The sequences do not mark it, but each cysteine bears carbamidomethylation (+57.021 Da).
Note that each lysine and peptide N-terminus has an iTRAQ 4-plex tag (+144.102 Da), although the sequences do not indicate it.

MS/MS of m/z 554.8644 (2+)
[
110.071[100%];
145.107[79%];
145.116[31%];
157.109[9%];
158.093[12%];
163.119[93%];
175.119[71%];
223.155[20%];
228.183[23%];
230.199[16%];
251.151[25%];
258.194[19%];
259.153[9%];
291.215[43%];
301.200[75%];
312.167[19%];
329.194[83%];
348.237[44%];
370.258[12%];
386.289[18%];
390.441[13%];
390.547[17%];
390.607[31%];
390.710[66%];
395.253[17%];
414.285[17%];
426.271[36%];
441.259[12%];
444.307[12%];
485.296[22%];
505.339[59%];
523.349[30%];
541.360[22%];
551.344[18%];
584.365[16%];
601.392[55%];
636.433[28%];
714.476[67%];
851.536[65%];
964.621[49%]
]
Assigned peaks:
175.119,y1 +R
329.194,y3 +PG
601.392,y4 +K
301.200,y4++
714.476,y5 +L
851.536,y6 +H
426.271,y6++
258.194,b1 +L
395.253,b2 +H
157.109,y1-H2O
158.093,y1-NH3
312.167,y3-NH3
584.365,y4-NH3
230.199,a1
223.155,HL-CO internal
251.151,HL internal
370.258,KP internal
386.289,LK internal
523.349,HLK internal
110.071,immonium H
145.107,intact tag
Sequence: LHLKPGR, almost certain
Chemical formula: C45[13C]6H89N15[15N]2O10; Theoretical neutral mass: 1107.7120 Da; Precursor mass error: +2.0 ppm; Share of listed intensity explained: 58%; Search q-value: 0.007; Species: Bos taurus

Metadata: Material from Homo sapiens was analysed. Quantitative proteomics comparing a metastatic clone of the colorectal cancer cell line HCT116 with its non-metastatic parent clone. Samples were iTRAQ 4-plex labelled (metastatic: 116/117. Sample conditions: strain: HCT116; material: cells; health: colorectal cancer; itraq mix: metastatic clone (116, 117) vs non-metastatic parent clone (114, 115). Enzyme: trypsin. Spectra from LTQ Orbitrap Velos.